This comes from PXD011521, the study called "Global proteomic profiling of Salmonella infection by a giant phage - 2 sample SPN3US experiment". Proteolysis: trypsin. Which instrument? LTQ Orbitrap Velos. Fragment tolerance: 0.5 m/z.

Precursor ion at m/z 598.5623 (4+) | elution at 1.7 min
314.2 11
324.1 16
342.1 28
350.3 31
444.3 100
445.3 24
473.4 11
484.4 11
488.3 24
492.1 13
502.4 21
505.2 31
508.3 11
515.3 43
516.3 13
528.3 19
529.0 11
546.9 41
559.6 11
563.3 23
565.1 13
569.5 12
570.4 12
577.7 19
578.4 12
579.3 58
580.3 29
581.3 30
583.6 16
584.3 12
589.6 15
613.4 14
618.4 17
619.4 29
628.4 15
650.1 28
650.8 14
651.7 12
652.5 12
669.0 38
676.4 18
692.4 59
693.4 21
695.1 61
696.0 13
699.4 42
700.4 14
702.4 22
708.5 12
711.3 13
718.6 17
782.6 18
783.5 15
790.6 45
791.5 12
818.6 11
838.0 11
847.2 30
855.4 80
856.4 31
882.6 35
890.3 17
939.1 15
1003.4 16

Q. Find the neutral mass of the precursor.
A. It is 2390.220 Da, since (m/z − 1.00728) × 4 gives that value.

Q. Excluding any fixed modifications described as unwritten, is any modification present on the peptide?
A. No, nothing to report.

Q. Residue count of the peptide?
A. 23 residues long.

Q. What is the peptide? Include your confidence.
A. KDDITSDDIYAVVEAGALAGVLR, high, 99%

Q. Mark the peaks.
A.
b3-NH3	342.1
y7 2+	350.3
y4	444.3
y4 13C	445.3
b9 2+	502.4
y5	515.3
y5 13C	516.3
y11 2+	528.3
y13 2+	613.4
b11 2+	619.4
y6	628.4
b12 2+	669.0
y14 2+	695.1
y7	699.4
y7 13C	700.4
b13 2+	718.6
b15 2+	818.6
b16 2+	847.2
b17 2+	882.6
b8	890.3
b18 2+	939.1
b9	1003.4